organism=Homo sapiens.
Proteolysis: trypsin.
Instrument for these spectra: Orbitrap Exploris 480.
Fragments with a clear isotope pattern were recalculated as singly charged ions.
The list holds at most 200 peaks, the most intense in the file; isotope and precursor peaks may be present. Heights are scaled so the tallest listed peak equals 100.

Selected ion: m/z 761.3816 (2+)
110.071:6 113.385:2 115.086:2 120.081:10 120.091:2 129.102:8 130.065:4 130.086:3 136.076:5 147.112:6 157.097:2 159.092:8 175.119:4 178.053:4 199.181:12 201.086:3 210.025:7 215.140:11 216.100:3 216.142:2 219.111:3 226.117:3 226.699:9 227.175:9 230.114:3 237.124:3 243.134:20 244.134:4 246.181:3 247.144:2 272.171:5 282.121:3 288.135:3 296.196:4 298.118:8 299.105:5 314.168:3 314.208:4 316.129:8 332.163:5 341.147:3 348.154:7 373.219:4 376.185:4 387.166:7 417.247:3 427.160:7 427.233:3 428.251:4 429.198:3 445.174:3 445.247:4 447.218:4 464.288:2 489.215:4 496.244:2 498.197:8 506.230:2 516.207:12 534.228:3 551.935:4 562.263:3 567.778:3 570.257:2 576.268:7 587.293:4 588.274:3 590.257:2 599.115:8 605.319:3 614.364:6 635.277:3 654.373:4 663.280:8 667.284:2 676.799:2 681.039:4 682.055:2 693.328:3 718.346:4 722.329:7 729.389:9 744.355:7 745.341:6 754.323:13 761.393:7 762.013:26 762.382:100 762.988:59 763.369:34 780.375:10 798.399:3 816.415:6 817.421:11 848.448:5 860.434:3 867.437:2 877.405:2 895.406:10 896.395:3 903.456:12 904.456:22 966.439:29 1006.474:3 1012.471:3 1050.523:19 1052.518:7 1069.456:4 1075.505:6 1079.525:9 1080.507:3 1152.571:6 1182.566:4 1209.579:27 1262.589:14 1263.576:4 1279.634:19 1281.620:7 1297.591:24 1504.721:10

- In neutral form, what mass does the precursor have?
  1520.749 Da, obtained as 2 × (m/z − 1.00728).

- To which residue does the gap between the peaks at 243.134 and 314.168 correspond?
  The interval measures 71.034 and matches alanine (A), residue mass 71.037.

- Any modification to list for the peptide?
  None.

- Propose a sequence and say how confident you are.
  IEAGTFSSDLQTPR, probability 99%

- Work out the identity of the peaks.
  120.081 is F immonium, 175.119 is y1, 215.140 is a2, 216.142 is a2 iso1, 243.134 is b2, 244.134 is b2 iso1, 272.171 is y2, 314.168 is b3, 373.219 is y3, 567.778 is y10-NH3²⁺, 614.364 is y5, 729.389 is y6, 798.399 is y7-H2O, 816.415 is y7, 903.456 is y8, 1050.523 is y9, 1262.589 is y12-NH3, 1279.634 is y12